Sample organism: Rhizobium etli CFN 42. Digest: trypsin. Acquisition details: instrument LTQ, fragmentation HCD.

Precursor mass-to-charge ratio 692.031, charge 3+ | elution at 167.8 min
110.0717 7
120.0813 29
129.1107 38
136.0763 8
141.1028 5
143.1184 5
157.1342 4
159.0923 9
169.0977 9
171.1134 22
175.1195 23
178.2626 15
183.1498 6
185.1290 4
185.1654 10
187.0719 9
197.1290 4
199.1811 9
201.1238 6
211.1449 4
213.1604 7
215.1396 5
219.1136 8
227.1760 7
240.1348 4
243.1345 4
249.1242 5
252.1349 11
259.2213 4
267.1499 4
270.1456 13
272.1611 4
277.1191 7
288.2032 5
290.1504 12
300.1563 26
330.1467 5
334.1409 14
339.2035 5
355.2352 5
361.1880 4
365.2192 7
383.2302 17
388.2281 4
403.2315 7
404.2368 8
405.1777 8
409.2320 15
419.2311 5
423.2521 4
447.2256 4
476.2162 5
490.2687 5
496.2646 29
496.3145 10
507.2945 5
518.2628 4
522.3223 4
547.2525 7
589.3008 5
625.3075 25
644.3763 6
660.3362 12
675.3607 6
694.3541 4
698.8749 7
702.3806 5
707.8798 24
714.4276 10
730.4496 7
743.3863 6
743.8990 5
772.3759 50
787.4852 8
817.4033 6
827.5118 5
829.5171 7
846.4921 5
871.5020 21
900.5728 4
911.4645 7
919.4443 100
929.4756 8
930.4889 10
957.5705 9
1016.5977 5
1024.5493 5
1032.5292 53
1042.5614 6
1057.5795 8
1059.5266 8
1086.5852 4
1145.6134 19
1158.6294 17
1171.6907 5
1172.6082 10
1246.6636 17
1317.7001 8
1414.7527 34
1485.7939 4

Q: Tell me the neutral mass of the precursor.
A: Taking the proton mass 1.00728 off the m/z and then multiplying by 3 gives 2073.071 Da.

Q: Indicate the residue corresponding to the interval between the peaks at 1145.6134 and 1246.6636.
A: Observed 101.0502, residue mass 101.0477, matched to threonine (T).

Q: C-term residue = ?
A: R, arginine.

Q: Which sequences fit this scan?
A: LGEFAAAPATLIFFESPHR
How sure: firm, 99%

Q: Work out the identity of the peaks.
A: 175.1195 [y1] | 409.2320 [y3] | 496.2646 [y4] | 625.3075 [y5] | 772.3759 [y6] | 919.4443 [y7] | 1032.5292 [y8] | 1145.6134 [y9] | 1246.6636 [y10] | 1317.7001 [y11] | 1414.7527 [y12] | 707.8798 [y12^2] | 1485.7939 [y13] | 171.1134 [b2] | 300.1563 [b3] | 447.2256 [b4] | 518.2628 [b5] | 589.3008 [b6] | 660.3362 [b7] | 929.4756 [b10] | 1042.5614 [b11] | 698.8749 [y12-H2O^2] | 911.4645 [b10-H2O] | 1024.5493 [b11-H2O] | 143.1184 [a2] | 272.1611 [a3] | 419.2311 [a4] | 490.2687 [a5] | 141.1028 [int(AP-CO)] | 169.0977 [int(AP)] | 187.0719 [int(GE)] | 197.1290 [int(TL-H2O)] | 199.1811 [int(LI-CO)] | 215.1396 [int(TL)] | 219.1136 [int(FA)] | 227.1760 [int(LI)] | 240.1348 [int(AAP)] | 249.1242 [int(EF-CO)] | 252.1349 [int(PAT-H2O)] | 270.1456 [int(PAT)] | 277.1191 [int(EF)] | 290.1504 [int(FAA)] | 334.1409 [int(GEF)] | 361.1880 [int(FAAA)] | 383.2302 [int(PATL)] | 405.1777 [int(GEFA)] | 496.3145 [int(PATLI)] | 110.0717 [imm H] | 120.0813 [imm F]

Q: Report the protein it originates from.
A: Ribosomal RNA small subunit methyltransferase I (rsmI, Q2KDE5), residues 228 to 246.

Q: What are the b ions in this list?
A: b2, b3, b4, b5, b6, b7, b10 and b11.

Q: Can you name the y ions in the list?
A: y1, y3, y4, y5, y6, y7, y8, y9, y10, y11, y12 and y13.